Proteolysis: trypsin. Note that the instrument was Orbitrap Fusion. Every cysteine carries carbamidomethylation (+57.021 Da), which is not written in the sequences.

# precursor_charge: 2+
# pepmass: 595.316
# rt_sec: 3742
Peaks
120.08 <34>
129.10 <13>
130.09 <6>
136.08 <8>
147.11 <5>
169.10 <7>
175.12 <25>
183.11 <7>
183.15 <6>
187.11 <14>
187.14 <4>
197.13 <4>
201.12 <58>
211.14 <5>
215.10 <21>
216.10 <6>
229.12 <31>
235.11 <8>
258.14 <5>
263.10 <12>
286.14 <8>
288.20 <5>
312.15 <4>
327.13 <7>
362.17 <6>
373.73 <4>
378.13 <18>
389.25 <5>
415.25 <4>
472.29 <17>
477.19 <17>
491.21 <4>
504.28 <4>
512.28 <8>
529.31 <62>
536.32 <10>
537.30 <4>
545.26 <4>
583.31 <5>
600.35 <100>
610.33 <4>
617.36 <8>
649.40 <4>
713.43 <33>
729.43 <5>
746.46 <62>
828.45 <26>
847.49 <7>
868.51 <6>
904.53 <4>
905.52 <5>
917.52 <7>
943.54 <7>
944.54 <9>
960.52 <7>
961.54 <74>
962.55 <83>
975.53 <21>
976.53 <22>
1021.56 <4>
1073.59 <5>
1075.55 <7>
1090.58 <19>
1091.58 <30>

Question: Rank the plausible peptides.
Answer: VDFDIAGPSIR
Probability correct: 0.99

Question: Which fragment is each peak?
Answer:
| m/z | ion |
|---|---|
| 175.12 | y(1) |
| 288.20 | y(2) |
| 472.29 | y(4) |
| 529.31 | y(5) |
| 600.35 | y(6) |
| 713.43 | y(7) |
| 828.45 | y(8) |
| 975.53 | y(9) |
| 215.10 | b(2) |
| 362.17 | b(3) |
| 477.19 | b(4) |
| 512.28 | y(5)-NH3 |
| 583.31 | y(6)-NH3 |
| 187.11 | a(2) |
| 378.13 | int DFD |
| 491.21 | int DFDI |
| 120.08 | immonium F |
| 976.53 | y(9) iso1 |

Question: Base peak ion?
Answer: Peak at m/z 600.35, assigned y(6): the last 6 residues (AGPSIR), charge 1+.

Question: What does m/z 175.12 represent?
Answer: The ion y(1) gives the peak at m/z 175.12; it corresponds to the last residue (R), charge 1+.

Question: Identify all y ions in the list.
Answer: y1, y2, y4, y5, y6, y7, y8 and y9.